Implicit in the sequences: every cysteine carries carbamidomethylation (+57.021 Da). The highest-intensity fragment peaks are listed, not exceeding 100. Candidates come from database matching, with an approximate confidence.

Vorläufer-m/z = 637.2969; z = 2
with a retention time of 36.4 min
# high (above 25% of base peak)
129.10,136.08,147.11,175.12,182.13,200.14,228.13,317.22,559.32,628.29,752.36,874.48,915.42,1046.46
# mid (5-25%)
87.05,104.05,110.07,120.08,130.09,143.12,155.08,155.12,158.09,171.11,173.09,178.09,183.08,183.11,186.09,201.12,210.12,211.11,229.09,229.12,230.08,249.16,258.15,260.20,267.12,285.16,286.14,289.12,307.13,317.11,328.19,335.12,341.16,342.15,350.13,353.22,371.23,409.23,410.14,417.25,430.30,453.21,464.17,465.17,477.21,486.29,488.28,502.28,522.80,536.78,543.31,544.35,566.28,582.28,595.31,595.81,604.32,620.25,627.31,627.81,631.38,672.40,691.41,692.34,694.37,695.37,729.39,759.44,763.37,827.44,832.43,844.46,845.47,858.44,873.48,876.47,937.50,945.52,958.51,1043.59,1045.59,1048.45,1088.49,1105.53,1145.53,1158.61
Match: QVMYDAIYDR (99%)
Modified residues: none | Chemical formula: C56H84N14O18S | Calculated mass: 1272.5809 Da | Share of listed intensity explained: 38%
Identified fragments:
175.12	y1
453.21	y3
752.36	y6
915.42	y7
1046.46	y8
1145.53	y9
228.13	b2
158.09	y1-NH3
210.12	b2-H2O
211.11	b2-NH3
341.16	b3-H2O
342.15	b3-NH3
200.14	a2
628.29	p-H2O++
350.13	internal YDA
410.14	internal MYD
104.05	imm. M
136.08	imm. Y
Another precursor seems to contribute: DIVLHNVTFSK, 2+, precursor 636.85. Ions: y1 147.11, b2 229.12, b3 328.19, y6 695.37, y7 832.43, y8 945.52

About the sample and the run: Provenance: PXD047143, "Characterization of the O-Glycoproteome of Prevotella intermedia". The biological material was derived from Prevotella intermedia ATCC 25611 = DSM 20706. Conditions of this sample: strain: ATCC 25611. Protease for the digest: trypsin. Instrument | Orbitrap Fusion Lumos.